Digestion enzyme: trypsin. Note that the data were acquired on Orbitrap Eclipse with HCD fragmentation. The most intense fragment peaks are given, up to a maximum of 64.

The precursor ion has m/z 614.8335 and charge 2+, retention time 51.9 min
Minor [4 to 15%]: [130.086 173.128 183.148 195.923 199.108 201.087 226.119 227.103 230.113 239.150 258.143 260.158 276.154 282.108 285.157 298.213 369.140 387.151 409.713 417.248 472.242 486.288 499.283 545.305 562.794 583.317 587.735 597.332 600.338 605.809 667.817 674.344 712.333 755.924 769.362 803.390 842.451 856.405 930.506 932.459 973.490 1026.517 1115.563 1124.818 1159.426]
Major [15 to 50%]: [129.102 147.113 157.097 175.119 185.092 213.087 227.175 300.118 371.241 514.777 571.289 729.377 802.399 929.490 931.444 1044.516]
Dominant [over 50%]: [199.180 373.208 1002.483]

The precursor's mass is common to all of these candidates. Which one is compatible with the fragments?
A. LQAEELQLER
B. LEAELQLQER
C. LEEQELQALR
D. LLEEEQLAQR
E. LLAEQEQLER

Option E: LLAEQEQLER. Matched b and y ions stand at 4 for A, 3 for B, 2 for C, 4 for D and 10 for E.

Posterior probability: 0.90
Interpreted peaks: y8+ 1002.483, a2+ 199.180, b2+ 227.175, y7+ 931.444, y6+ 802.399, y1+ 175.119, y5+ 674.344, y9+ 1115.563, b3+ 298.213, EQE internal 387.151, EQE-H2O internal 369.140, y3+ 417.248, y4+ 545.305